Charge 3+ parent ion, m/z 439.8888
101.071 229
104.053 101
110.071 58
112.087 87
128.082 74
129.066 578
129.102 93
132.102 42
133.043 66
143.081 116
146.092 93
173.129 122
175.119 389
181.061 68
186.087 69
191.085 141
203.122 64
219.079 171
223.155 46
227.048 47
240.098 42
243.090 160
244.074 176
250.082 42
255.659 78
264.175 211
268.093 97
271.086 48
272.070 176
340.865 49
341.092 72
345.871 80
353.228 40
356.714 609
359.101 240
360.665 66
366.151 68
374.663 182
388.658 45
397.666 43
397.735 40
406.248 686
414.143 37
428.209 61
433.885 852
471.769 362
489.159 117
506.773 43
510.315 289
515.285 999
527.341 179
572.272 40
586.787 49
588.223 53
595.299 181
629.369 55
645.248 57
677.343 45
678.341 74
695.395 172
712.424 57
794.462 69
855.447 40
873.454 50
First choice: QC(cam)SMVGQPVRR
Assignment confidence: almost certain
Molecular formula: C52H92N20O16S2 | Backbone bonds with an ion: 7 of 10 | Taxon: Homo sapiens | Neutral mass: 1316.645 Da | Order taken from the database: G6-Q7, P8-R10
Interpreted peaks:
m/z 101.071: a1
m/z 104.053: Imm-M
m/z 112.087: Imm-R-17
m/z 133.043: Imm-C(cam)
m/z 175.119: y1
m/z 186.087: int GQ
m/z 191.085: int SM-28
m/z 219.079: int SM
m/z 255.659: y4-17^2
m/z 264.175: y4^2
m/z 271.086: b2-18
m/z 272.070: b2-17
m/z 353.228: int PVR
m/z 356.714: y6^2
m/z 359.101: b3-17
m/z 397.735: y7-17^2
m/z 406.248: y7^2
m/z 433.885: prec-18^3
m/z 471.769: y8^2
m/z 489.159: b4-18
m/z 506.773: y9-17^2
m/z 510.315: y4-17
m/z 515.285: y9^2
m/z 527.341: y4
m/z 572.272: b10^2
m/z 586.787: y10-17^2
m/z 588.223: b5-18
m/z 595.299: y10^2
m/z 645.248: b6-18
m/z 695.395: y6-17
m/z 712.424: y6
m/z 794.462: y7-17

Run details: organism=Homo sapiens. Proteolytic enzyme: trypsin. Fragmentation method: HCD.